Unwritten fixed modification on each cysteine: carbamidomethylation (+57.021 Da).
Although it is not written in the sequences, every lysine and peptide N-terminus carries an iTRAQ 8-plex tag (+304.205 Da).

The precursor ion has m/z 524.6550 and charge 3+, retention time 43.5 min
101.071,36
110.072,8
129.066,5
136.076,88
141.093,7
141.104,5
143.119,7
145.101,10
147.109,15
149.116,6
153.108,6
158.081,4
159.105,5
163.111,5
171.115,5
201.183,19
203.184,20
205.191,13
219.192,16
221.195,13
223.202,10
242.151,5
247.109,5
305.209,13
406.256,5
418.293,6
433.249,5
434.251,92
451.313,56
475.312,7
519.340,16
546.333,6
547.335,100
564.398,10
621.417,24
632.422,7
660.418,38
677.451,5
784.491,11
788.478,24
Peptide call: ELLQYGLK
Conf.: 0.99
Mods: only the fixed ones | Calculated mass: 1570.9544 Da | Explained intensity: 70% | Cleavages seen: 7 of 7 | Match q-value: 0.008 | Order taken from the database: none
Explained peaks:
ion	m/z
immonium Q	101.071
immonium Y	136.076
cleaved tag	305.209
a1	406.256
b1	434.251
y1	451.313
a2	519.340
b2	547.335
y2	564.398
y3	621.417
a3	632.422
b3	660.418
y4	784.491
b4	788.478

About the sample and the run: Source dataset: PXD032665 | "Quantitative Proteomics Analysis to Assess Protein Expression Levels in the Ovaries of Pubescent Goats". The sample was taken from Capra hircus. The sample: strain: Anhui white goat; material: ovary; itraq mix: prepubertal and pubertal ovaries. Proteolysis was carried out with trypsin. Acquisition was done on Q Exactive HF.